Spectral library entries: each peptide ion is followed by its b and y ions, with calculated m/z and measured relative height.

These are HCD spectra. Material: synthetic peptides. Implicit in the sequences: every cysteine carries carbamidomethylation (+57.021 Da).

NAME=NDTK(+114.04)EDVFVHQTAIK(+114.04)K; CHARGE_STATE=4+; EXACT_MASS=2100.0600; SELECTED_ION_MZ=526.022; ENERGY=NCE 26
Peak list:
147.113 | 15.0 "y1"
230.077 | 11.0 "b2"
287.135 | 3.0 "b4^2"
351.656 | 5.0 "b5^2"
389.251 | 8.0 "y2"
395.896 | 4.0 "y9^3"
409.170 | 6.0 "b6^2"
470.272 | 17.0 "y7^2"
502.335 | 8.0 "y3"
510.275 | 3.0 "y12^3"
519.806 | 31.0 "y8^2"
573.372 | 4.0 "y4"
581.772 | 4.0 "b9^2"
590.988 | 8.0 "y13^3"
593.341 | 100.0 "y9^2"
624.671 | 37.0 "y14^3"
642.875 | 20.0 "y10^2"
663.013 | 27.0 "y15^3"
674.420 | 5.0 "y5"
700.388 | 35.0 "y11^2"
764.910 | 19.0 "y12^2"
817.332 | 10.0 "b6"

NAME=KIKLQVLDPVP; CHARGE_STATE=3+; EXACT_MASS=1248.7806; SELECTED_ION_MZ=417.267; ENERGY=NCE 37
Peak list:
116.071 | 100.0 "y1"
242.186 | 3.0 "b2"
355.750 | 3.0 "b6^2"
469.805 | 4.0 "b8^2"
483.365 | 2.0 "b4"
611.424 | 5.0 "b5"
710.492 | 9.0 "b6"
823.576 | 2.0 "b7"
938.603 | 4.0 "b8"

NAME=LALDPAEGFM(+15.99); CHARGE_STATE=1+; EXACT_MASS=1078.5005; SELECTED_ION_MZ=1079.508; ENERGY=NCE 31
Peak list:
166.053 | 28.0 "y1"
185.128 | 15.0 "b2"
298.213 | 8.0 "b3"
313.122 | 16.0 "y2"
370.143 | 12.0 "y3"
413.239 | 16.0 "b4"
499.186 | 11.0 "y4"
510.292 | 6.0 "b5"
581.329 | 8.0 "b6"
667.276 | 100.0 "y6"
710.372 | 15.0 "b7"
767.393 | 9.0 "b8"
782.303 | 7.0 "y7"
914.462 | 7.0 "b9"

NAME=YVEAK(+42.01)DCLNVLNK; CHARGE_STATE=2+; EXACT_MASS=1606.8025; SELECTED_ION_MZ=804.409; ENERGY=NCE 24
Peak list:
147.113 | 16.0 "y1"
261.156 | 62.0 "y2"
263.139 | 78.0 "b2"
374.240 | 72.0 "y3"
392.182 | 49.0 "b3"
463.219 | 22.0 "b4"
473.308 | 25.0 "y4"
573.303 | 18.0 "y9^2"
587.351 | 36.0 "y5"
608.821 | 13.0 "y10^2"
617.792 | 3.0 "b10^2"
633.324 | 26.0 "b5"
673.343 | 44.0 "y11^2"
700.435 | 14.0 "y6"
722.877 | 14.0 "y12^2"
748.351 | 13.0 "b6"
860.466 | 30.0 "y7"
908.382 | 4.0 "b7"
975.493 | 100.0 "y8"
1021.466 | 9.0 "b8"
1135.509 | 10.0 "b9"
1145.598 | 53.0 "y9"
1216.635 | 65.0 "y10"
1234.577 | 26.0 "b10"
1345.678 | 69.0 "y11"
1347.661 | 11.0 "b11"
1444.746 | 2.0 "y12"
1461.704 | 4.0 "b12"

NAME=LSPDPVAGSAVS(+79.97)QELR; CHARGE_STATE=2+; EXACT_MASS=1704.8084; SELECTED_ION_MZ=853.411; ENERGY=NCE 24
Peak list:
175.119 | 2.0 "y1"
201.123 | 4.0 "b2"
288.203 | 1.0 "y2"
413.203 | 6.0 "b4"
609.324 | 7.0 "b6"
647.314 | 26.0 "y12^2"
680.361 | 7.0 "b7"
712.303 | 4.0 "y5"
737.383 | 2.0 "b8"
753.353 | 100.0 "y14^2"
796.869 | 12.0 "y15^2"
811.371 | 2.0 "y6"
882.408 | 2.0 "y7"
969.440 | 4.0 "y8"
994.520 | 2.0 "b11"
1026.462 | 12.0 "y9"
1097.499 | 13.0 "y10"
1293.620 | 12.0 "y12"

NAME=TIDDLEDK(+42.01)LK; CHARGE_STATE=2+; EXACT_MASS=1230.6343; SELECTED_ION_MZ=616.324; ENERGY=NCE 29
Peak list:
147.113 | 2.0 "y1"
215.139 | 24.0 "b2"
260.197 | 1.0 "y2"
330.166 | 5.0 "b3"
430.302 | 5.0 "y3"
445.193 | 5.0 "b4"
545.329 | 8.0 "y4"
565.801 | 1.0 "y9^2"
674.372 | 14.0 "y5"
787.456 | 11.0 "y6"
902.483 | 14.0 "y7"
1017.510 | 100.0 "y8"
1130.594 | 2.0 "y9"

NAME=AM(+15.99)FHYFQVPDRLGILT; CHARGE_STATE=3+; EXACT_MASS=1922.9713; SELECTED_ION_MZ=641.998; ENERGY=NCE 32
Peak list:
120.066 | 54.0 "y1"
219.080 | 10.0 "b2"
233.150 | 19.0 "y2"
333.639 | 1.0 "b5^2"
366.148 | 3.0 "b3"
407.173 | 3.0 "b6^2"
442.764 | 9.0 "y8^2"
471.202 | 15.0 "b7^2"
503.207 | 16.0 "b4"
520.737 | 1.0 "b8^2"
666.270 | 16.0 "b5"
672.440 | 7.0 "y6"
704.827 | 4.0 "b11^2"
761.369 | 2.0 "b12^2"
787.467 | 4.0 "y7"
789.880 | 50.0 "b13^2"
813.339 | 18.0 "b6"
846.422 | 39.0 "b14^2"
884.520 | 100.0 "y8"
902.964 | 7.0 "b15^2"
941.397 | 32.0 "b7"
983.588 | 5.0 "y9"
1040.466 | 9.0 "b8"
1111.647 | 2.0 "y10"